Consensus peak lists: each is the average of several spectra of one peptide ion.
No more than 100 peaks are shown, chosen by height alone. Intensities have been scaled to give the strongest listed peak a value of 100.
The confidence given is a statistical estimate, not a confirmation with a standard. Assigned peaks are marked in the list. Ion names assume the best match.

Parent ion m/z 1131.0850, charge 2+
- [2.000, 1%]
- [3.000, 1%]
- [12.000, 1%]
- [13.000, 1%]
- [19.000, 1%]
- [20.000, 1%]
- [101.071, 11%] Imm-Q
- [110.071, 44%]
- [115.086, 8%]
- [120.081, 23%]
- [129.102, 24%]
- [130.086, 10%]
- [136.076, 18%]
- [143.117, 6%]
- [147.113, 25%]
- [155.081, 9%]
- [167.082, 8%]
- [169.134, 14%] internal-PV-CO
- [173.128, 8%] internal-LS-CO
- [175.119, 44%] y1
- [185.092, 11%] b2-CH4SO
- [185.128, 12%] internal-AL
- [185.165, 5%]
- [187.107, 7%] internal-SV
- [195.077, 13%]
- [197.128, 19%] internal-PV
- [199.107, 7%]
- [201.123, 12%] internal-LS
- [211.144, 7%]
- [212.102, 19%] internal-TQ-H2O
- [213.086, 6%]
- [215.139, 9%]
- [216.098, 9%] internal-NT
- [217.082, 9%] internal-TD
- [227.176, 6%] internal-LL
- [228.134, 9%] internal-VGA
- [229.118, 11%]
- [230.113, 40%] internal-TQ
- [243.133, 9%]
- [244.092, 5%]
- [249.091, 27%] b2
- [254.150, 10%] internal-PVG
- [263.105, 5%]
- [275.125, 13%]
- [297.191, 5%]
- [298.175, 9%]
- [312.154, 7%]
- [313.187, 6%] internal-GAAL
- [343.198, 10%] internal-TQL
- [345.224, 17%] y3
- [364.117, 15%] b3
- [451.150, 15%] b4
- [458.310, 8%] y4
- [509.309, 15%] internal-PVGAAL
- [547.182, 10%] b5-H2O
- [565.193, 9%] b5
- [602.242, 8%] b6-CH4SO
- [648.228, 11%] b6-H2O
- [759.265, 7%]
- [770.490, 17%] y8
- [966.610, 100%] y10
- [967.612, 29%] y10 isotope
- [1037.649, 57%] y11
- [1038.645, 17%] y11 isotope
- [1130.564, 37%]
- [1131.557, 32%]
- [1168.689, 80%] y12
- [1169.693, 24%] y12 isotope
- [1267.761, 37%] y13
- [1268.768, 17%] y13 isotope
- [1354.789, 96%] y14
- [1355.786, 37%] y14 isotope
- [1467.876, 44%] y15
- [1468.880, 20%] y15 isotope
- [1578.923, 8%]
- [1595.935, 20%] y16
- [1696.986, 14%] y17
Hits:
1) M(+15.99)TDSNTQLSVMAPVGAALLGLR 99%
Mods: oxidation on M1
Intensity explained: 73%
Bonds covered: 15 of 21
Protein's organism: Escherichia coli
Stretches of unproven order: M1-T2, P13-V14, G15-L18, G20-L21

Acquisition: Species of origin: Escherichia coli. Fragmentation | HCD.